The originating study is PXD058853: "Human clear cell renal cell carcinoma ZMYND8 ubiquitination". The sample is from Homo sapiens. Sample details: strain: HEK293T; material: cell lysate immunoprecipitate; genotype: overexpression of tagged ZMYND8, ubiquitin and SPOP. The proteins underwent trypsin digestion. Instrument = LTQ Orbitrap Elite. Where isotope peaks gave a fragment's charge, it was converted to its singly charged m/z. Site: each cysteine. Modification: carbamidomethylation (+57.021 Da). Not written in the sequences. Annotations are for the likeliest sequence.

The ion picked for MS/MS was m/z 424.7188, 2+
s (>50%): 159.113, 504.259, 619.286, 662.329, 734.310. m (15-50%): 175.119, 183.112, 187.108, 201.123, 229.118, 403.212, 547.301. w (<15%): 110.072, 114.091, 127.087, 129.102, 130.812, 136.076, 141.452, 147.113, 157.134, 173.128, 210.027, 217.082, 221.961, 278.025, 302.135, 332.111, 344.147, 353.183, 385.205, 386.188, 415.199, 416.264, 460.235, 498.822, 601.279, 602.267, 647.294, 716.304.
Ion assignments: 175.119: y1 +R | 416.264: y3 +QL | 547.301: y4 +M | 662.329: y5 +D | 187.108: b2 +SV | 302.135: b3 +D | 159.113: a2
Possible sequences:
1) SVDMQLR (prob. 90%)
Monoisotopic mass: 847.4222 Da
Matched intensity: 32%
Backbone bonds with an ion: 4 of 6
Species: Homo sapiens
Observed mass: 847.423 Da
Specificity: one end was not made by the enzyme
Order not shown by the fragments: S1-V2, Q5-L6